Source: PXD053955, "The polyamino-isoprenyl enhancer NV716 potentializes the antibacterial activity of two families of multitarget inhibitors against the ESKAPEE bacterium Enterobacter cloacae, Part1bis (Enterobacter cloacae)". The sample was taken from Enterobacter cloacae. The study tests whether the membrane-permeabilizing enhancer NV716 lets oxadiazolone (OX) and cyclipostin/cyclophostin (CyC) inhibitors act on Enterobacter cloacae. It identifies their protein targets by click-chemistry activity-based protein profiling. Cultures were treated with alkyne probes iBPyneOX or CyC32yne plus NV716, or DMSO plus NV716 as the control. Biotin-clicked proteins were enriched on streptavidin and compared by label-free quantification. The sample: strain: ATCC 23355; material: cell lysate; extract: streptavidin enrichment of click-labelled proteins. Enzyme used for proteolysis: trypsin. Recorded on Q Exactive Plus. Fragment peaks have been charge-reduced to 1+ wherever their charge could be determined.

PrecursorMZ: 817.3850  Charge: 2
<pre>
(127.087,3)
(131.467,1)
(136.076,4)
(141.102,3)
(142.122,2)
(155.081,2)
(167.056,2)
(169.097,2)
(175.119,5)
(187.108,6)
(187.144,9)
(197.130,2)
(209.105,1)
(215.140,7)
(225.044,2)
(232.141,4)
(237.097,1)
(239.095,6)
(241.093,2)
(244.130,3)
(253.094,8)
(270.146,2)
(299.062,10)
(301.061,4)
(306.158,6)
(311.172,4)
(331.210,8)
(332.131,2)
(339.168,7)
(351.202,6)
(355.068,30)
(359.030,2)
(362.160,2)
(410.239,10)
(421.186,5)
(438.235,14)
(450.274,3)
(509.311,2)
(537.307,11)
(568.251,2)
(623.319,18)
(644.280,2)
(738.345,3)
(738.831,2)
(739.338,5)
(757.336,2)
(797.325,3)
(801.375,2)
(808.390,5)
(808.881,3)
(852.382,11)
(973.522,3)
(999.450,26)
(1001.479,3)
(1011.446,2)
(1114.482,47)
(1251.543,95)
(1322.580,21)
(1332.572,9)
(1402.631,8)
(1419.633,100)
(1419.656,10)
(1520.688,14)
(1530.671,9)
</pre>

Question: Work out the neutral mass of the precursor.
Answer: Subtract 1.00728 from the m/z and multiply the result by 2: 1632.755 Da.

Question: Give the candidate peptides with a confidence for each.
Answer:
  ITPAHDFNDYEVGR (confidence 0.99)

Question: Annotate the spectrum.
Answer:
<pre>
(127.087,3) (?)
(131.467,1) (?)
(136.076,4) (immonium Y)
(141.102,3) (PA-CO internal)
(142.122,2) (?)
(155.081,2) (?)
(167.056,2) (?)
(169.097,2) (PA internal)
(175.119,5) (y1)
(187.108,6) (?)
(187.144,9) (a2)
(197.130,2) (b2-H2O)
(209.105,1) (AH internal)
(215.140,7) (b2)
(225.044,2) (?)
(232.141,4) (y2)
(237.097,1) (?)
(239.095,6) (?)
(241.093,2) (?)
(244.130,3) (?)
(253.094,8) (HD internal)
(270.146,2) (TPA internal)
(299.062,10) (?)
(301.061,4) (?)
(306.158,6) (PAH internal)
(311.172,4) (?)
(331.210,8) (y3)
(332.131,2) (?)
(339.168,7) (?)
(351.202,6) (?)
(355.068,30) (?)
(359.030,2) (?)
(362.160,2) (?)
(410.239,10) (?)
(421.186,5) (PAHD internal)
(438.235,14) (?)
(450.274,3) (?)
(509.311,2) (?)
(537.307,11) (?)
(568.251,2) (PAHDF internal)
(623.319,18) (y5)
(644.280,2) (?)
(738.345,3) (y6)
(738.831,2) (?)
(739.338,5) (?)
(757.336,2) (?)
(797.325,3) (?)
(801.375,2) (?)
(808.390,5) (?)
(808.881,3) (parent-NH3^2+)
(852.382,11) (y7)
(973.522,3) (?)
(999.450,26) (y8)
(1001.479,3) (?)
(1011.446,2) (?)
(1114.482,47) (y9)
(1251.543,95) (y10)
(1322.580,21) (y11)
(1332.572,9) (?)
(1402.631,8) (b12)
(1419.633,100) (y12)
(1419.656,10) (?)
(1520.688,14) (y13)
(1530.671,9) (?)
</pre>

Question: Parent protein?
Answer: Valine--tRNA ligase (valS, A0AA42UA82), residues 278 to 291 (shared; other genes: 1).